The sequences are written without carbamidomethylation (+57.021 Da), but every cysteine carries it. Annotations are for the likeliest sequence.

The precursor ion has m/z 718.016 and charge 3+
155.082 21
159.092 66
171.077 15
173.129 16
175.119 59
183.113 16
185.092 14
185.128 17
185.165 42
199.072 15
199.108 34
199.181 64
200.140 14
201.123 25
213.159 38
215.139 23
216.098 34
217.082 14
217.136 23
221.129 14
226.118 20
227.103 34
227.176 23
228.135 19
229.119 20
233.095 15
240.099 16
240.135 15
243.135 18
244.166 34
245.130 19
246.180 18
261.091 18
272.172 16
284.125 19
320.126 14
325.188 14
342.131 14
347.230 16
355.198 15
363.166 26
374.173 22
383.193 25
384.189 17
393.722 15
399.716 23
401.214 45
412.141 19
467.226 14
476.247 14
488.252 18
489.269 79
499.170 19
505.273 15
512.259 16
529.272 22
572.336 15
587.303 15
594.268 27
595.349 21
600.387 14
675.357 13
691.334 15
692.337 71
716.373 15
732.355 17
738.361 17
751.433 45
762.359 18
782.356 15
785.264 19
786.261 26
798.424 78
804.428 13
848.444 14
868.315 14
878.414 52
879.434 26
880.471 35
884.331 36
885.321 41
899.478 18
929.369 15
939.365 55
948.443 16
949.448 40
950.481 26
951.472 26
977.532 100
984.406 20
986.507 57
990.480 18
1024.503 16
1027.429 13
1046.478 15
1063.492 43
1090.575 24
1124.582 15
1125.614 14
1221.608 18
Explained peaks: {"y1": 175.119, "y3": 401.214, "y4": 529.272, "y5": 692.337, "y6": 878.414, "y7": 949.448, "y8": 1063.492, "b2": 216.098, "b3": 363.166, "b4": 476.247, "b6": 691.334, "b9": 990.480, "y3-NH3": 384.189, "y8-NH3": 1046.478, "b2-NH3": 199.072, "immonium W": 159.092}
Match: TNFLQSPAMVNAWYQPER
ID confidence: 0.99
Formula: C97H142N26O28S
Backbone bonds with an ion: 12 of 17
Measured neutral mass: 2151.026 Da

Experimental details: Digested with trypsin. Frag. method: HCD.